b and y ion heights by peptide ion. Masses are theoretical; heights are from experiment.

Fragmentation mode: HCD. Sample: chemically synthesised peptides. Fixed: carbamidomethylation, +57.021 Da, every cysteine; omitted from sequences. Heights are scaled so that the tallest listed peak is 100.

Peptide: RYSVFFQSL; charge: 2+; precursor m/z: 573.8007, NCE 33
132.102 22 y1
219.134 39 y2
320.172 1 b2
327.174 3 b5 2+
347.193 2 y3
400.708 1 b6 2+
407.204 3 b3
506.272 27 b4
508.253 1 b8 2+
653.341 100 b5
800.409 53 b6
928.468 44 b7
1015.500 10 b8

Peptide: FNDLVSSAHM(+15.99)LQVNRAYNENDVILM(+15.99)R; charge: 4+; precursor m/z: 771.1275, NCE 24
175.119 6 y1
262.119 46 b2
322.154 3 y2
324.199 2 y5 2+
377.146 67 b3
435.238 17 y3
490.230 21 b4
548.323 31 y4
589.298 9 b5
616.292 2 b11 2+
647.391 12 y5
655.339 3 y16 3+
676.330 2 b6
677.327 2 y11 2+
680.322 3 b12 2+
729.856 2 b13 2+
736.016 3 b19 3+
750.037 12 y18 3+
755.378 9 y12 2+
763.362 9 b7
773.716 5 y19 3+
802.727 14 y20 3+
812.373 13 b21 3+
812.399 13 y13 2+
831.737 100 y21 3+
834.399 4 b8
845.396 2 b22 3+
861.933 10 y14 2+
864.760 93 y22 3+
876.461 6 y7
900.446 3 b16 2+
902.455 36 y23 3+
920.785 2 b24 3+
925.963 6 y15 2+
940.797 76 y24 3+
971.458 4 b9
978.811 23 y25 3+
982.505 11 y16 2+
1039.000 3 b18 2+
1056.022 6 y17 2+
1103.521 3 b19 2+
1160.542 3 b20 2+
1218.056 9 b21 2+
1247.102 3 y21 2+
1267.590 2 b22 2+

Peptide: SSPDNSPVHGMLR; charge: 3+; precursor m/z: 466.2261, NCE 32
175.071 38 b2
175.119 35 y1
307.166 65 y5 2+
405.226 53 y7 2+
419.243 8 y3
448.742 28 y8 2+
476.265 99 y4
505.764 27 y9 2+
563.277 85 y10 2+
611.803 42 y11 2+
613.324 74 y5
712.392 24 y6
809.445 100 y7
896.477 19 y8
1010.520 16 y9
1125.547 15 y10

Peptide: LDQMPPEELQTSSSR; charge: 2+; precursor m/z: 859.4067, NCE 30
175.119 1 y1
229.118 4 b2
262.151 2 y2
349.183 1 y3
357.177 35 b3
436.215 2 y4
488.217 4 b4
537.263 3 y5
567.275 6 y10 2+
585.270 1 b5
615.802 100 y11 2+
665.321 2 y6
681.322 2 y12 2+
778.405 4 y7
907.448 2 y8
940.408 1 b8
1036.491 1 y9
1133.543 15 y10
1230.596 73 y11
1361.637 5 y12

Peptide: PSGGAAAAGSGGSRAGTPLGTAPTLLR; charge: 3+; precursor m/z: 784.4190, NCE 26
175.119 10 y1
185.092 27 b2
242.114 10 b3
299.135 18 b4
370.172 35 b5
441.209 35 b6
512.246 33 b7
519.819 19 y10 2+
542.760 3 b14 2+
570.343 2 y11 2+
583.283 25 b8
599.388 9 y5
606.789 2 b16 2+
640.305 3 b9
657.313 16 b17 2+
670.425 6 y6
727.337 7 b10
762.382 15 b19 2+
771.472 4 y7
790.892 2 b20 2+
812.960 21 y17 2+
828.494 9 y8
841.416 3 b21 2+
856.476 20 y18 2+
876.935 5 b22 2+
884.987 99 y19 2+
920.505 100 y20 2+
956.024 89 y21 2+
991.543 68 y22 2+
1027.061 15 y23 2+
1038.631 11 y10
1055.572 13 y24 2+
1084.083 43 y25 2+
1127.599 51 y26 2+
1313.619 3 b17

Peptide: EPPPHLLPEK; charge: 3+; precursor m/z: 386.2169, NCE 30
147.113 21 y1
187.108 2 y3 2+
227.103 7 b2
276.155 4 y2
368.721 43 y6 2+
373.208 25 y3
417.248 60 y7 2+
465.774 100 y8 2+
486.292 8 y4
599.376 9 y5
736.435 7 y6
784.435 8 b7
833.488 10 y7

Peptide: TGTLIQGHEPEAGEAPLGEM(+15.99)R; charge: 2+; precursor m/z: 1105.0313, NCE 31
159.076 3 b2
175.119 11 y1
260.124 30 b3
322.154 12 y2
373.208 35 b4
451.197 2 y3
486.292 16 b5
508.218 9 y4
614.351 7 b6
636.798 3 y12 2+
671.372 5 b7
718.355 33 y6
769.849 8 y14 2+
789.392 20 y7
798.360 8 y15 2+
808.431 44 b8
862.389 11 y16 2+
918.435 3 y8
918.931 11 y17 2+
937.474 100 b9
975.456 17 y9
975.473 17 y18 2+
1025.997 3 y19 2+
1046.494 13 y10
1054.507 3 y20 2+
1163.569 9 b11
1175.536 4 y11
1234.606 7 b12
1272.589 93 y12
1291.628 2 b13
1401.631 21 y13
1420.670 12 b14
1491.707 16 b15
1538.690 10 y14
1595.712 22 y15
1701.844 4 b17
1723.770 10 y16
1887.908 3 b19

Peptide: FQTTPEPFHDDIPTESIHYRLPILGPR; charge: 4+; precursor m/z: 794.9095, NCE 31
165.100 85 y3 2+
175.119 3 y1
272.172 2 y2
276.134 100 b2
377.182 14 b3
442.277 1 y4
478.230 1 b4
542.835 2 y9 2+
583.665 13 y15 3+
611.364 5 y10 2+
652.414 3 y6
711.422 18 y12 2+
743.731 24 y19 3+
775.944 3 y13 2+
792.753 4 y20 3+
825.104 72 y21 3+
826.468 18 y14 2+
868.119 3 y22 3+
874.994 79 y15 2+
900.470 63 y23 3+
931.536 24 y16 2+
934.152 18 y24 3+
967.835 31 y25 3+
969.156 9 b25 3+
989.049 15 y17 2+
1046.563 23 y18 2+
1115.092 16 y19 2+
1188.627 5 y20 2+
1237.153 18 y21 2+
1350.201 4 y23 2+